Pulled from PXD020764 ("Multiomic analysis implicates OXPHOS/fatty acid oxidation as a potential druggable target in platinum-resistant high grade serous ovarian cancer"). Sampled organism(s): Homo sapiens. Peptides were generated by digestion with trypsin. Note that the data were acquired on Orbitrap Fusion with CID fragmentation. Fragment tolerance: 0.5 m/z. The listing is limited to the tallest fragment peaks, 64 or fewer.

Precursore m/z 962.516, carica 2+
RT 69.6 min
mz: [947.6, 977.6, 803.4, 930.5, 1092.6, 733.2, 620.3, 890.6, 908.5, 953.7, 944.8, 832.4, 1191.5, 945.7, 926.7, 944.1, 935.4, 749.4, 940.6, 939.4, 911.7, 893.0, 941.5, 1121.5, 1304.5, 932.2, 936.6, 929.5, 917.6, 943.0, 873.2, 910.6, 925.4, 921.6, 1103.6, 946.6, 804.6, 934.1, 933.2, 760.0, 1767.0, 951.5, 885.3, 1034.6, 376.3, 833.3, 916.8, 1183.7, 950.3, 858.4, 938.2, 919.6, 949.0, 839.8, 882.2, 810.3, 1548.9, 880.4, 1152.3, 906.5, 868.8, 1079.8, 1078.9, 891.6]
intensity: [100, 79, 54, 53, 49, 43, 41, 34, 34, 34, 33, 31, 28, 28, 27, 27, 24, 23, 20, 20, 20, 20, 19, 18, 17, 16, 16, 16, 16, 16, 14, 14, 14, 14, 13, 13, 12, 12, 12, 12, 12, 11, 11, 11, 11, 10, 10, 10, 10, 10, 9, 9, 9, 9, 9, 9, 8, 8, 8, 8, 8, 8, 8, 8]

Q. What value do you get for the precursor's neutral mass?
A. Subtract 1.00728 from the m/z and multiply the result by 2: 1923.017 Da.

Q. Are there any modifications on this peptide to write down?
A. Yes. The peptide carries the following: a TMT 6/10/11-plex tag on the N-terminus, carbamidomethylation on C10, acetylation on K11 and a TMT 6/10/11-plex tag on K12.

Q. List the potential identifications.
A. [TMT6plex]-NFELVDSSPC[Carbamidomethyl]K[Acetyl]K[TMT6plex] 99%

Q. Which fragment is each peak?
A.
* 376.3 = y1
* 620.3 = b3
* 733.2 = b4
* 803.4 = y4
* 832.4 = b5
* 833.3 = b5 13C
* 890.6 = y5
* 891.6 = y5 13C
* 929.5 = b6-18
* 930.5 = b6-17
* 947.6 = b6
* 953.7 = precursor-18^2
* 977.6 = y6
* 1034.6 = b7
* 1092.6 = y7
* 1103.6 = b8-18
* 1121.5 = b8
* 1191.5 = y8
* 1304.5 = y9
* 1548.9 = b11